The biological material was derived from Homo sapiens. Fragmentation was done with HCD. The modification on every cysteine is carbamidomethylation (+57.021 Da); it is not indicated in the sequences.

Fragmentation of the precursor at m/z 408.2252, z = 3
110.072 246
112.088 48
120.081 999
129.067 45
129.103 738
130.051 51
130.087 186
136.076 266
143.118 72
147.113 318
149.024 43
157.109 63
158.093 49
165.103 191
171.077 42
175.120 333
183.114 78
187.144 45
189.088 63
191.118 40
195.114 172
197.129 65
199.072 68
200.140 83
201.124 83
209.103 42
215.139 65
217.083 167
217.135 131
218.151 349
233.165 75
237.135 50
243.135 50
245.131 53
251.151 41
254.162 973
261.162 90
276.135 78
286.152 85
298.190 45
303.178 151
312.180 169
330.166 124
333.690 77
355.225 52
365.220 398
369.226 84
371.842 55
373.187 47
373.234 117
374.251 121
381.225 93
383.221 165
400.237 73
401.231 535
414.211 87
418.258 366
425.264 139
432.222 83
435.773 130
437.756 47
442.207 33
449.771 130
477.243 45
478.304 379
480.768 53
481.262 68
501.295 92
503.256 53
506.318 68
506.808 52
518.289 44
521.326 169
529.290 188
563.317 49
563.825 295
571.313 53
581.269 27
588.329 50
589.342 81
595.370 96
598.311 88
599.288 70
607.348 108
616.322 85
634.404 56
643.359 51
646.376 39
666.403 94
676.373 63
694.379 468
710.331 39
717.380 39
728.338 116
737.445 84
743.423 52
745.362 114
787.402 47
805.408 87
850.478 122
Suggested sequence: RPFQSEIFAK (50%); or RPFQSELFAK (50%)
Mass alone cannot separate the I and L versions.
Marked peaks for the first candidate: 112.09 is Imm-R-NH3 | 120.08 is Imm-F | 129.10 is y1-H2O | 130.09 is y1-NH3 | 147.11 is y1 | 183.11 is y3++ | 189.09 is int(SE-CO) | 199.07 is int(SE-H2O) | 200.14 is y2-H2O | 201.12 is y2-NH3 | 215.14 is int(EI-CO) | 217.08 is int(SE) | 217.14 is int(PF-CO) | 218.15 is y2 | 233.17 is int(IF-CO) | 237.14 is b2-NH3 | 243.14 is int(EI) | 245.13 is int(PF) | 254.16 is b2 | 261.16 is int(IF) | 276.14 is int(FQ) | 330.17 is int(SEI) | 365.22 is y3 | 373.19 is b6++ | 373.23 is a3 | 383.22 is b3-H2O | 401.23 is b3 | 478.30 is y4 | 501.30 is a4 | 529.29 is b4 | 588.33 is a5 | 589.34 is y5-H2O | 598.31 is b5-H2O | 607.35 is y5 | 616.32 is b5 | 676.37 is y6-H2O | 694.38 is y6 | 728.34 is b6-NH3 | 745.36 is b6 | 805.41 is y7-NH3